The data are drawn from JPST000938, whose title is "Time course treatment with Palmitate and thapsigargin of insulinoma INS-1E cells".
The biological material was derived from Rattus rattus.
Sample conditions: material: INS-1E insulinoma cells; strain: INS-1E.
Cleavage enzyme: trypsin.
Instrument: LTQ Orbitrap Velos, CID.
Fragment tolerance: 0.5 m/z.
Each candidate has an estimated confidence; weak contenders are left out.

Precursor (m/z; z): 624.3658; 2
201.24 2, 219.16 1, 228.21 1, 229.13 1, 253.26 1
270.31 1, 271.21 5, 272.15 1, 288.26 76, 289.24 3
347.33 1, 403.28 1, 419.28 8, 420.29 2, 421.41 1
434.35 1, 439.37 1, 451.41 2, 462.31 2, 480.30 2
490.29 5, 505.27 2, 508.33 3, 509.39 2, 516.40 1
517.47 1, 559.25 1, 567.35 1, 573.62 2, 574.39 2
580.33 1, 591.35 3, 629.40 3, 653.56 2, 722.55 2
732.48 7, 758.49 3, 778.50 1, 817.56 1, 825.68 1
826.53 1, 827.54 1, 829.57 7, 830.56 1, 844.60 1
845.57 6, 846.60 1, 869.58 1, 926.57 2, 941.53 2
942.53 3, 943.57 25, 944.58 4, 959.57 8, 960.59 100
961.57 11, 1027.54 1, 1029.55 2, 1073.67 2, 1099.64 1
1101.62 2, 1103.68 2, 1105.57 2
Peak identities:
y2 +LR	288.26
y5 +LID	629.40
y6 +E	758.49
y7 +A	829.57
b1 +[iTRAQ8plex]-N	419.28
b2 +A	490.29
b4 +EL	732.48
b5 +I	845.57
b6 +D	960.59
y2-NH3	271.21
b6-H2O	942.53
b6-NH3	943.57
a3	591.35
b1 iso1	420.29
y7 iso1	830.56
b5 iso1	846.60
b6-NH3 iso1	944.58
b6 iso1	961.57
Call: [iTRAQ8plex]-NAELIDLR
Chance of being right: 0.99
Could also be: none found
Chemical formula: C47[13C]7H94N15[15N]O17
Monoisotopic mass: 1246.7188 Da
Precursor error: -1.4 ppm
Protein match: A-kinase anchoring protein 9 (Akap9, A0A0G2K548)
Residues: 2010-2017
Observed mass: 1246.717 Da